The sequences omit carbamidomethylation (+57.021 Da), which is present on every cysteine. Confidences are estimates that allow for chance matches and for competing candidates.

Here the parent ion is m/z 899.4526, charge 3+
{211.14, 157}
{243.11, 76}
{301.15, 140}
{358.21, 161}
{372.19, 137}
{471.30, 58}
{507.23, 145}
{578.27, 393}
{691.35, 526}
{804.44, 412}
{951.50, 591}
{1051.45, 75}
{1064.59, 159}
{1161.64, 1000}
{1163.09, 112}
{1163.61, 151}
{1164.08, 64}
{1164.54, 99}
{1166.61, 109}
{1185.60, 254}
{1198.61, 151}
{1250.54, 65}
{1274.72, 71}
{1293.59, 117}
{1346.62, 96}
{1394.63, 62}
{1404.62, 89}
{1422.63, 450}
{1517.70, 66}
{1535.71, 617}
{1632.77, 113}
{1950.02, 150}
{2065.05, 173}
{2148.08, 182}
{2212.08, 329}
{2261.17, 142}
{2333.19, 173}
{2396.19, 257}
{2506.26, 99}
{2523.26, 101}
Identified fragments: 507.23 y3 +NW[+31.9898]R; 578.27 y4 +A; 691.35 y5 +L; 804.44 y6 +I; 951.50 y7 +F; 1064.59 y8 +L; 1161.64 y9 +P; 1274.72 y10 +L; 1950.02 y15; 2065.05 y16 +D; 2212.08 y17 +M[+15.9949]; 1163.09 y18^2 +L; 2396.19 y19 +A; 1198.61 y19^2; 301.15 b3 +TAQ; 372.19 b4 +A; 1164.54 b10; 1293.59 b11 +E; 1422.63 b12 +E; 1535.71 b13 +L; 1632.77 b14 +P; 2148.08 y17-64; 2261.17 y18-64; 1166.61 y19-64^2; 2506.26 y20-18; 1404.62 b12-18; 1517.70 b13-18; 1394.63 a12; 211.14 internal LP; 358.21 internal PLF; 471.30 internal LPLF
Peptide call: TAQALM[+15.9949]DFNREELPLFILANW[+31.9898]R [0.85]
Modifications: oxidation on M6 and dioxidation on W21
Formula: C121H186N32O36S
Theoretical neutral mass: 2695.3428 Da
Precursor error: -2.5 ppm
Intensity explained: 87%
Cleavages seen: 15 of 21
Order taken from the database: T1-Q3, F8-R10, N20-R22

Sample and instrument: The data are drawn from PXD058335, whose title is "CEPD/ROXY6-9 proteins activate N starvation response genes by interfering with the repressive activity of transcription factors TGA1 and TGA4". The sample was taken from Arabidopsis thaliana. Digestion: trypsin. MS used: Q Exactive HF. Fragment peaks have been charge-reduced to 1+ wherever their charge could be determined.